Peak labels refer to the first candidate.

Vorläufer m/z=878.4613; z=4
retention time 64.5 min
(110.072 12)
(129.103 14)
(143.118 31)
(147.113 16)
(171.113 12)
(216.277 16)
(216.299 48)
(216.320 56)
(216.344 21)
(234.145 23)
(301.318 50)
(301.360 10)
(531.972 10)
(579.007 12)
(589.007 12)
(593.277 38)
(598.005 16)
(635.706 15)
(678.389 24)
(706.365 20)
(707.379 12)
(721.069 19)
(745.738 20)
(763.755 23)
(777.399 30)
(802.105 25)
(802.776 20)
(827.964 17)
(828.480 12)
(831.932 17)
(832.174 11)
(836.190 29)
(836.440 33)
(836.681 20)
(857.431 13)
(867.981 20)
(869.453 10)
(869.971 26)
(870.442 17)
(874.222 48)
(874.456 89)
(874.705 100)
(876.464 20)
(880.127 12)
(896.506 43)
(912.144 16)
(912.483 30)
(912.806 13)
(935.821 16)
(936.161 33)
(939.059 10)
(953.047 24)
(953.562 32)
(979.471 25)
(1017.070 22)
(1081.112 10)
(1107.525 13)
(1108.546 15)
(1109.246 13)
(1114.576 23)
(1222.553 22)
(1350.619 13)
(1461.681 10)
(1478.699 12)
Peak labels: 147.113 y1+, 234.145 y2+, 593.277 y5+, 706.365 y6+, 777.399 y7+, 876.464 y8+, 979.471 y9+, 1107.525 y10+, 1222.553 y11+, 1350.619 y12+, 1478.699 y13+, 171.113 b2+, 827.964 b15++, 896.506 b16++, 598.005 b16+++, 953.047 b17++, 635.706 b17+++, 1017.070 b18++, 678.389 b18+++, 1081.112 b19++, 721.069 b19+++, 763.755 b20+++, 802.105 b21+++, 912.144 b24+++, 935.821 b25+++, 129.103 y1-H2O+, 1461.681 y13-NH3+, 143.118 a2+, 874.222 prec-NH3++++, 110.072 Imm-H, 912.483 b24+++ iso1, 936.161 b25+++ iso1
Candidates, best first:
1. AVPEHAARLQRLAQIHIQQQDQCVAITEESK [very strong, 99%]
Modifications: none | Molecular formula: C149H248N48O48S | Precursor error: -0.0 ppm | Matched intensity: 46% | Backbone bonds with an ion: 15 of 30 | Protein: Dynactin subunit 3 (Dctn3, Q9Z0Y1) | Precursor neutral mass: 3509.816 Da

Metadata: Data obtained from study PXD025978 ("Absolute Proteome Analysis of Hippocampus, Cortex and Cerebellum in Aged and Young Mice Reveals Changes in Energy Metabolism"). Biological source: Mus musculus. Sample conditions: strain: C57BL/10J; extract: SDS lysate, MED FASP LysC and trypsin digest. Cleavage enzyme: trypsin. MS2 spectra: HCD, acquired on Q Exactive HF.